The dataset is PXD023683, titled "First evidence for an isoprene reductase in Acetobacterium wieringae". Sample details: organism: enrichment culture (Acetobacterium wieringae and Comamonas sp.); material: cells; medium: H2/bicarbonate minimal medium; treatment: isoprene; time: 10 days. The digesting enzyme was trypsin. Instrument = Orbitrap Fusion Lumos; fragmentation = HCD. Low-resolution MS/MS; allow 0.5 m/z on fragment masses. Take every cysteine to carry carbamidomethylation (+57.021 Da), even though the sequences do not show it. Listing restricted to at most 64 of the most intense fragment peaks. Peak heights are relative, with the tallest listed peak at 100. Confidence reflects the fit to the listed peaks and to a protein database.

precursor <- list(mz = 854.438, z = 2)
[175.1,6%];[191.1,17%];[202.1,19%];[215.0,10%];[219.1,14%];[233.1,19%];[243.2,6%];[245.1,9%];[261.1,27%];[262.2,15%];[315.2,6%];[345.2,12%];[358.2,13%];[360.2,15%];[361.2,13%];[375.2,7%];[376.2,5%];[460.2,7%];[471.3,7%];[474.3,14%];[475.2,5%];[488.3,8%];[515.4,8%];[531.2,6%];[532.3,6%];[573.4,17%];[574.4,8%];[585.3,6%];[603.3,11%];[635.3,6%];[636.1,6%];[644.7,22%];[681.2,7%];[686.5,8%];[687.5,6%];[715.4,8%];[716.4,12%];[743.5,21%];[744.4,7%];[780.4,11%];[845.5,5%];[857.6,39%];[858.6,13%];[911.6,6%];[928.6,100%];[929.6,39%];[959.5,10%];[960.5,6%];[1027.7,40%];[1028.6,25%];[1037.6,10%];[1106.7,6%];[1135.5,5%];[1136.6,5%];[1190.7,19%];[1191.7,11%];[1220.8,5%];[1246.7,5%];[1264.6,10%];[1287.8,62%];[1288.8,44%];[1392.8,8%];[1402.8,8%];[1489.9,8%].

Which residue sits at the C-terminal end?
Arginine, written R.

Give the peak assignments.
y1 at 175.1, a2 at 191.1, b2-NH3 at 202.1, b2 at 219.1, y2-NH3 at 245.1, y2 at 262.2, y4 at 474.3, y4 iso1 at 475.2, y5 at 573.4, y5 iso1 at 574.4, y12²⁺ at 644.7, b6 at 681.2, y6 at 686.5, y7 at 743.5, y7 iso1 at 744.4, b7 at 780.4, p-H2O²⁺ at 845.5, y8 at 857.6, y8 iso1 at 858.6, y9-NH3 at 911.6, y9 at 928.6, y9 iso1 at 929.6, y10 at 1027.7, y10 iso1 at 1028.6, b11 at 1135.5, y11 at 1190.7, y11 iso1 at 1191.7, y12 at 1287.8, y12 iso1 at 1288.8, y13 at 1402.8, y14 at 1489.9

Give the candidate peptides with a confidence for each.
SMSDPYVANGIVIVSR
Estimated probability: 99%
Other contenders: nothing close

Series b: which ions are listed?
b2, b6, b7 and b11.

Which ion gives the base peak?
The peak at m/z 928.6 is y9: the last 9 residues (ANGIVIVSR), charge 1+.

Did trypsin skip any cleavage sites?
None were missed.